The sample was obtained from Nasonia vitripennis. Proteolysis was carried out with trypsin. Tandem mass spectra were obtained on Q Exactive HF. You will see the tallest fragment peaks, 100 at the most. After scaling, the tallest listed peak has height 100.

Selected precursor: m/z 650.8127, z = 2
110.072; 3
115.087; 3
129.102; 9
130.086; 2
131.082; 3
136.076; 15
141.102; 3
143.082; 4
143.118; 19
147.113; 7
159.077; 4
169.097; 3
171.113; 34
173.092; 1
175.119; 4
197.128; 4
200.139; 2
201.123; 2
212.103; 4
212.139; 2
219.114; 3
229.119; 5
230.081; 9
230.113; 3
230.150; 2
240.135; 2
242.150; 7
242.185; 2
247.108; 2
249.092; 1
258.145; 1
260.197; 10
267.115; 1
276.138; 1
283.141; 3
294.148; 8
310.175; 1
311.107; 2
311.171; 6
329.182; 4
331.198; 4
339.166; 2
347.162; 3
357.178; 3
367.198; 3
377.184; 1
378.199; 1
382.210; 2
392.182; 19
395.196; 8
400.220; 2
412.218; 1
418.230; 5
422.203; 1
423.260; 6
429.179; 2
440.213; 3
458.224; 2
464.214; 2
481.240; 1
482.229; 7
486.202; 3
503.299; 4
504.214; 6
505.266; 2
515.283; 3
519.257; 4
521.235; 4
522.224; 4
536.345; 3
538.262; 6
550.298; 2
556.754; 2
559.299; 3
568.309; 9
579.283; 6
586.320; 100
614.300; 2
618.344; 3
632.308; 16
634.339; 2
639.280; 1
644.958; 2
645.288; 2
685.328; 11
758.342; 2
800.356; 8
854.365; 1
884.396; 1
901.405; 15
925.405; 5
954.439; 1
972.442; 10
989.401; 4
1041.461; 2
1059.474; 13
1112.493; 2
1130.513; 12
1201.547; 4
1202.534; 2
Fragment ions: 147.113: y1, 310.175: y2, 367.198: y3, 481.240: y4, 538.262: y5, 685.328: y6, 800.356: y7, 901.405: y8, 972.442: y9, 1059.474: y10, 1130.513: y11, 1201.547: y12, 171.113: b2, 242.150: b3, 329.182: b4, 400.220: b5, 129.102: y1-H2O, 130.086: y1-NH3, 464.214: y4-NH3, 521.235: y5-NH3, 954.439: y9-H2O, 1041.461: y10-H2O, 1112.493: y11-H2O, 556.754: y11-H2O++, 311.171: b4-H2O, 382.210: b5-H2O, 143.118: a2, 212.103: int(AAS-H2O), 230.113: int(AAS), 136.076: imm Y
Peptide call: VAASATDFGNGYK
ID confidence: 99%
Alternatives: none
PTMs: none
Elemental formula: C57H85N15O20
Monoisotopic mass: 1299.6095 Da
Matched intensity: 37%
Order not shown by the fragments: none